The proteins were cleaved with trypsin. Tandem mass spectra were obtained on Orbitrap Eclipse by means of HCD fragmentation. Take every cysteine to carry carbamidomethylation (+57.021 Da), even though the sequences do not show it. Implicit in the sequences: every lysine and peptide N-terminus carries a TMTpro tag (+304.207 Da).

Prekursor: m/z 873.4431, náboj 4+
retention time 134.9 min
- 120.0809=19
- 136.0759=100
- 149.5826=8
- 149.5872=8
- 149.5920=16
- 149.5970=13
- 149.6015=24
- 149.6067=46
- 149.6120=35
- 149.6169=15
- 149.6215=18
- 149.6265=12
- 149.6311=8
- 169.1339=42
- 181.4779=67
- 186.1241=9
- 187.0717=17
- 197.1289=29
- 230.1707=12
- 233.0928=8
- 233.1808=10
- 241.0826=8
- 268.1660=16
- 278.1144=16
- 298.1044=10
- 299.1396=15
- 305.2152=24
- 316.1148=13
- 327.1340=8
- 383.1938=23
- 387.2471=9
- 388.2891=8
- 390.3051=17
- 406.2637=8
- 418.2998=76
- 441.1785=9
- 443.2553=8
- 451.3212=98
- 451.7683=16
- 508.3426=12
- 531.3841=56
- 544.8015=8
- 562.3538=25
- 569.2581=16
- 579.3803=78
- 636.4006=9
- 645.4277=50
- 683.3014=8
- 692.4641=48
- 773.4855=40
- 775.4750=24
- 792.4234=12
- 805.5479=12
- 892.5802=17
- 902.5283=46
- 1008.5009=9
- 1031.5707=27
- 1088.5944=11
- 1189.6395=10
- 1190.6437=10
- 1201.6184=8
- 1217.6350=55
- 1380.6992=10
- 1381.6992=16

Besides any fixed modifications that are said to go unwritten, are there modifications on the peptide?
No, none to report.

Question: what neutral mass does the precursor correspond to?
Subtract 1.00728 from the m/z and multiply the result by 4: 3489.743 Da.

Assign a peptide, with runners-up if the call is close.
LLNQEEGEYYNVPVADADNCSLLQK
Confidence: very strong, 99%

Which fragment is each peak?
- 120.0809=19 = ?
- 136.0759=100 = imm(Y)
- 149.5826=8 = ?
- 149.5872=8 = ?
- 149.5920=16 = ?
- 149.5970=13 = ?
- 149.6015=24 = ?
- 149.6067=46 = ?
- 149.6120=35 = ?
- 149.6169=15 = ?
- 149.6215=18 = ?
- 149.6265=12 = ?
- 149.6311=8 = ?
- 169.1339=42 = int(VP-CO)
- 181.4779=67 = ?
- 186.1241=9 = ?
- 187.0717=17 = int(EG)
- 197.1289=29 = int(VP)
- 230.1707=12 = ?
- 233.0928=8 = ?
- 233.1808=10 = ?
- 241.0826=8 = ?
- 268.1660=16 = int(PVA)
- 278.1144=16 = int(YN)
- 298.1044=10 = int(EEG-H2O)
- 299.1396=15 = int(YY-CO)
- 305.2152=24 = intact tag
- 316.1148=13 = int(EEG)
- 327.1340=8 = int(YY)
- 383.1938=23 = int(PVAD)
- 387.2471=9 = ?
- 388.2891=8 = ?
- 390.3051=17 = a1
- 406.2637=8 = ?
- 418.2998=76 = b1
- 441.1785=9 = int(YYN)
- 443.2553=8 = ?
- 451.3212=98 = y1
- 451.7683=16 = ?
- 508.3426=12 = ?
- 531.3841=56 = b2
- 544.8015=8 = ?
- 562.3538=25 = y2-NH3
- 569.2581=16 = int(PVADAD)
- 579.3803=78 = y2
- 636.4006=9 = ?
- 645.4277=50 = b3
- 683.3014=8 = ?
- 692.4641=48 = y3
- 773.4855=40 = b4
- 775.4750=24 = ?
- 792.4234=12 = ?
- 805.5479=12 = y4
- 892.5802=17 = y5
- 902.5283=46 = b5
- 1008.5009=9 = ?
- 1031.5707=27 = b6
- 1088.5944=11 = b7
- 1189.6395=10 = a8
- 1190.6437=10 = a8 isotope
- 1201.6184=8 = ?
- 1217.6350=55 = b8
- 1380.6992=10 = b9
- 1381.6992=16 = b9 isotope

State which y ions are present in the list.
y1, y2, y3, y4 and y5.

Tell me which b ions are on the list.
b1, b2, b3, b4, b5, b6, b7, b8 and b9.

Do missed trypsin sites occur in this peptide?
Zero.